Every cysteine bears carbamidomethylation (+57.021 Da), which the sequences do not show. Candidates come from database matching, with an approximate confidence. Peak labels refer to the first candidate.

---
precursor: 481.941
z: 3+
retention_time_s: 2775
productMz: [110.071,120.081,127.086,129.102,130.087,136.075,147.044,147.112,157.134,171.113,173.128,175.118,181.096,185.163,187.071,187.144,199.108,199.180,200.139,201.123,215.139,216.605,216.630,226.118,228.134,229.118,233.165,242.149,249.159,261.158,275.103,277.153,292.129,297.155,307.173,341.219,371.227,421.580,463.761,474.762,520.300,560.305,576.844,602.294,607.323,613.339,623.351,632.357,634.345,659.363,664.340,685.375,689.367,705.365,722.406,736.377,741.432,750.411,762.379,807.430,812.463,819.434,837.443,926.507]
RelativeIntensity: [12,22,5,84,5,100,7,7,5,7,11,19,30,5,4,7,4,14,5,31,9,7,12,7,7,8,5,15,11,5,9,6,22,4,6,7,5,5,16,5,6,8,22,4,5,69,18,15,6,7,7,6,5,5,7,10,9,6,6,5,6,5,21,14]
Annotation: imm. Y at 136.075; y1 at 175.118; b2-NH3 at 275.103; b2 at 292.129; y5 2+ at 307.173; int. LLN at 341.219; y6 2+ at 371.227; y8 2+ at 463.761; y9 2+ at 520.300; y10 2+ at 576.844; y5 at 613.339; y11-NH3 2+ at 632.357; b6-H2O at 685.375; prec 2+ at 722.406; y6 at 741.432; y7 at 812.463; y8 at 926.507
Possible sequences: {"YQLLNAKPQNVR": 0.99}
Molecular formula: C64H106N20O18; Monoisotopic mass: 1442.7994 Da; Intensity explained: 41%; Cleavages seen: 7 of 11; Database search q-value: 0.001; Source protein: Protein translocase subunit SecA (CAUS1442_LOCUS10256, A0A7R9ZPN4); Taxon: Craspedostauros australis; Measured neutral mass: 1442.801 Da

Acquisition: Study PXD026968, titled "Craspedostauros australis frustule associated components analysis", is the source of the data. Origin (species): Craspedostauros australis. Recorded for this sample: material: frustule (cell wall) extract. Digestion protease: trypsin. The instrument was Q Exactive HF.